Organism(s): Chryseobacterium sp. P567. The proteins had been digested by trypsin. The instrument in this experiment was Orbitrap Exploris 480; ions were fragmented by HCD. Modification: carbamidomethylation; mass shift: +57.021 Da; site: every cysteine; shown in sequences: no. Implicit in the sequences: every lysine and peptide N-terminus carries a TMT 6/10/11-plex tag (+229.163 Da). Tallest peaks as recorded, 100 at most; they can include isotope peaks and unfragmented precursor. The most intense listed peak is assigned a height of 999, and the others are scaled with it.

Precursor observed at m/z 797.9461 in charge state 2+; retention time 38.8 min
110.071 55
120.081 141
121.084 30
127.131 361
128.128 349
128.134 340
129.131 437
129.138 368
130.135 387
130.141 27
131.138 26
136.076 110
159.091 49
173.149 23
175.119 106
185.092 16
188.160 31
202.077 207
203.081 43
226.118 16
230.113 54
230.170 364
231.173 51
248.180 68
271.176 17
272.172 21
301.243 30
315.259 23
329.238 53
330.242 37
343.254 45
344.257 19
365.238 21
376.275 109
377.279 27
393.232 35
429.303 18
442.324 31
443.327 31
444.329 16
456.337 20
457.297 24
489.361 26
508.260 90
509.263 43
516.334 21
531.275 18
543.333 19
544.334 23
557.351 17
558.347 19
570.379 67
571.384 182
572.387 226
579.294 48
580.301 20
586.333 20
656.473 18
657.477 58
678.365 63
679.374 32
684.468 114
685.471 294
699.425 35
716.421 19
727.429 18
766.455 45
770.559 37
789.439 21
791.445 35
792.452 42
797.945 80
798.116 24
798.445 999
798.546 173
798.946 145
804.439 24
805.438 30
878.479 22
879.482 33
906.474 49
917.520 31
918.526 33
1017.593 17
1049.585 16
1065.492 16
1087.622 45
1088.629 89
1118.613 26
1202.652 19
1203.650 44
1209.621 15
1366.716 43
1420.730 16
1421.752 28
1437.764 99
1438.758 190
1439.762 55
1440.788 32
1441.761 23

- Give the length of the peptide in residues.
  12 residues long.

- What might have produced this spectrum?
  YDAVISIGCVIR (99%)

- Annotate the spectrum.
  tag reporter 127.131
tag reporter 128.128
tag reporter 128.134
tag reporter 129.131
tag reporter 129.138
tag reporter 130.135
tag reporter 130.141
tag reporter 131.138
immonium Y 136.076
y1 175.119
whole tag 230.170
whole tag 13C 231.173
y2-NH3 271.176
a1 365.238
b1 393.232
b2 508.260
b2 13C 509.263
b3 579.294
b3 13C 580.301
b4 678.365
b4 13C 679.374
precursor-NH3^2 789.439
b5 791.445
precursor^2 797.945
y7 804.439
b6 878.479
y8 917.520
y8 13C 918.526
y10 1087.622
y11 1202.652

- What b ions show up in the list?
  b1, b2, b3, b4, b5 and b6.